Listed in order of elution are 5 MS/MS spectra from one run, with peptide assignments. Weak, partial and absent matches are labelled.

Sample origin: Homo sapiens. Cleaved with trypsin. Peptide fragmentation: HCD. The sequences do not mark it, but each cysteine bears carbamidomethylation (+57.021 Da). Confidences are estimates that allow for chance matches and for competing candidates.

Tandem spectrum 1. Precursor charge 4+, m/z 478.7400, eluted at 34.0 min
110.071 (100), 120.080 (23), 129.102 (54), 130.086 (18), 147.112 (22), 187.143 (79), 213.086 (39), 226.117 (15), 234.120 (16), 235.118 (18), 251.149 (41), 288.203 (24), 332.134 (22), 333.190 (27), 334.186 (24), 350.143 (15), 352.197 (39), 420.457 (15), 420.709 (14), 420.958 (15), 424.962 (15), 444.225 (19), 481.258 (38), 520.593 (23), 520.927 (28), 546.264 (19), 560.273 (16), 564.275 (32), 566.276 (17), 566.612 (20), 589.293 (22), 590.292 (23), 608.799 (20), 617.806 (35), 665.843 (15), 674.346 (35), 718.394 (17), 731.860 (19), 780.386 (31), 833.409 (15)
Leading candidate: TLHPDLGTDKDKEQWK with an M+1 precursor
Posterior probability: 90%
Matched peaks: 147.112 is y1 | 333.190 is y2 | 590.292 is y4 | 833.409 is y6 | 481.258 is y7 2+ | 589.293 is y9 2+ | 617.806 is y10 2+ | 674.346 is y11 2+ | 731.860 is y12 2+ | 780.386 is y13 2+ | 520.593 is y13 3+ | 566.276 is y14 3+ | 424.962 is y14 4+ | 352.197 is b3 | 564.275 is b5 | 129.102 is y1-H2O | 130.086 is y1-NH3 | 444.225 is y3-NH3 | 608.799 is y10-H2O 2+ | 334.186 is b3-H2O | 546.264 is b5-H2O | 187.143 is a2 | 213.086 is internal PD | 235.118 is internal HP | 251.149 is internal LH | 350.143 is internal HPD | 110.071 is imm(H) | 520.927 is y13 3+ isotope | 566.612 is y14 3+ isotope

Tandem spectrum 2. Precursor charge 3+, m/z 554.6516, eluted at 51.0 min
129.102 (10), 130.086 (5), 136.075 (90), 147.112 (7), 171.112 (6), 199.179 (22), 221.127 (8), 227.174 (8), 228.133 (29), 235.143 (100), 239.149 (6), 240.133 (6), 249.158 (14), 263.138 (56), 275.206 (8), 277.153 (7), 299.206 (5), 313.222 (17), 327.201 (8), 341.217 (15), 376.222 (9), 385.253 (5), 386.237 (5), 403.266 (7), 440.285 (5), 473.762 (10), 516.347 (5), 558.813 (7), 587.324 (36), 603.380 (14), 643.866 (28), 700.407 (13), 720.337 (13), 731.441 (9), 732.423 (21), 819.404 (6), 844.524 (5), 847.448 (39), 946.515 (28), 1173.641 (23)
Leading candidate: VYILGGLVDESIQKK
Posterior probability: 99%
Matched peaks: 147.112 is y1 | 275.206 is y2 | 403.266 is y3 | 516.347 is y4 | 603.380 is y5 | 732.423 is y6 | 847.448 is y7 | 946.515 is y8 | 473.762 is y8 2+ | 558.813 is y10 2+ | 1173.641 is y11 | 587.324 is y11 2+ | 643.866 is y12 2+ | 700.407 is y13 2+ | 263.138 is b2 | 376.222 is b3 | 129.102 is y1-H2O | 130.086 is y1-NH3 | 385.253 is y3-H2O | 386.237 is y3-NH3 | 235.143 is a2 | 171.112 is internal LG | 199.179 is internal IL-CO | 227.174 is internal IL | 228.133 is internal LGG | 249.158 is internal YI-CO | 277.153 is internal YI | 327.201 is internal GGLV | 341.217 is internal ILGG | 136.075 is imm(Y)

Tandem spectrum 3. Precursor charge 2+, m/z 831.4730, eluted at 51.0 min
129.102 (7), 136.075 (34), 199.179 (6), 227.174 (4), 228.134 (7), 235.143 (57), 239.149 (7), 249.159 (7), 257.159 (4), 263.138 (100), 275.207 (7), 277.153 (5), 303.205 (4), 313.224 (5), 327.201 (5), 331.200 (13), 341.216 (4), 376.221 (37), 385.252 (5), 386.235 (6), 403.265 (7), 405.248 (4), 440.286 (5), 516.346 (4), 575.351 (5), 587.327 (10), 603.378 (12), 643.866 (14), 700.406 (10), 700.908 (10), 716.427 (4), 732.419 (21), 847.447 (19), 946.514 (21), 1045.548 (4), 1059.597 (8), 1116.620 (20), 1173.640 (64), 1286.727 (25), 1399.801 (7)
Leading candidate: VYILGGLVDESIQKK
Posterior probability: 99%
Matched peaks: 275.207 is y2 | 403.265 is y3 | 516.346 is y4 | 603.378 is y5 | 732.419 is y6 | 847.447 is y7 | 946.514 is y8 | 1059.597 is y9 | 1116.620 is y10 | 1173.640 is y11 | 587.327 is y11 2+ | 1286.727 is y12 | 643.866 is y12 2+ | 1399.801 is y13 | 700.406 is y13 2+ | 263.138 is b2 | 376.221 is b3 | 716.427 is b7 | 129.102 is y1-H2O | 385.252 is y3-H2O | 386.235 is y3-NH3 | 235.143 is a2 | 199.179 is internal IL-CO | 227.174 is internal IL | 228.134 is internal LGG | 249.159 is internal YI-CO | 257.159 is internal QK | 277.153 is internal YI | 327.201 is internal GGLV | 341.216 is internal ILGG | 136.075 is imm(Y) | 700.908 is y13 2+ isotope

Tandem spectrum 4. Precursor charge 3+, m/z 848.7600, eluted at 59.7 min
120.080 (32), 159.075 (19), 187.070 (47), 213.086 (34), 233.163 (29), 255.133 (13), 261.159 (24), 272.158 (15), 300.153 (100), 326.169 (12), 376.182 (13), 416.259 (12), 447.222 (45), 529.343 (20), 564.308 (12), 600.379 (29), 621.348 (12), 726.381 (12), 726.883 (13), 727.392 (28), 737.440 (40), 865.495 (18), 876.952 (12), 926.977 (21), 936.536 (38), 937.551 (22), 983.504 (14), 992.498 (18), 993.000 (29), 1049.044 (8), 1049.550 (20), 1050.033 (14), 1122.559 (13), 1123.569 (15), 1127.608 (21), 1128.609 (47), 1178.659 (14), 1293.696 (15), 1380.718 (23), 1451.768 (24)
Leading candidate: DAIFIMTSNVASDEIAQHALQLR with an M+1 precursor
Posterior probability: 85%
Alternatives: DAIFIMTSN[Deamidated]VASDEIAQHALQLR, probability 5%
Matched peaks (best match): 416.259 is y3 | 529.343 is y4 | 600.379 is y5 | 737.440 is y6 | 865.495 is y7 | 936.536 is y8 | 1178.659 is y10 | 1293.696 is y11 | 1380.718 is y12 | 1451.768 is y13 | 726.381 is y13 2+ | 926.977 is y17 2+ | 992.498 is y18 2+ | 1049.044 is y19 2+ | 1122.559 is y20 2+ | 187.070 is b2 | 300.153 is b3 | 447.222 is b4 | 983.504 is y18-H2O 2+ | 159.075 is a2 | 272.158 is a3 | 233.163 is internal IF-CO | 261.159 is internal IF | 120.080 is imm(F) | 726.883 is y13 2+ isotope | 993.000 is y18 2+ isotope | 1049.550 is y19 2+ isotope

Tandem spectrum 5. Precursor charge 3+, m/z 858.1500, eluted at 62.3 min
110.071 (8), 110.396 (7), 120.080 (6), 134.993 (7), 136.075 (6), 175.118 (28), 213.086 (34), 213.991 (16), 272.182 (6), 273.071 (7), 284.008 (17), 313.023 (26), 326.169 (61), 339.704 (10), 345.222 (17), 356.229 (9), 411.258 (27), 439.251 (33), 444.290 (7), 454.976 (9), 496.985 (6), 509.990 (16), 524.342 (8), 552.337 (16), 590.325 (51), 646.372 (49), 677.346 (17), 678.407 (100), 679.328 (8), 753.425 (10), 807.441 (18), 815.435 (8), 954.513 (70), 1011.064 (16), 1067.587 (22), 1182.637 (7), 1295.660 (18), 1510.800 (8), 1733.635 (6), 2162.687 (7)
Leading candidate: LPDLIIFLHTLNNIFEPHVAVR with an M+1 precursor
Posterior probability: 70%
Alternatives: LPDLIIFLHTLNN[Deamidated]IFEPHVAVR, probability 15%
Matched peaks (best match): 175.118 is y1 | 345.222 is y3 | 444.290 is y4 | 678.407 is y6 | 339.704 is y6 2+ | 807.441 is y7 | 954.513 is y8 | 1067.587 is y9 | 1295.660 is y11 | 326.169 is b3 | 439.251 is b4 | 552.337 is b5 | 815.435 is y14-NH3 2+ | 411.258 is a4 | 524.342 is a5 | 213.086 is internal PD | 110.071 is imm(H) | 120.080 is imm(F)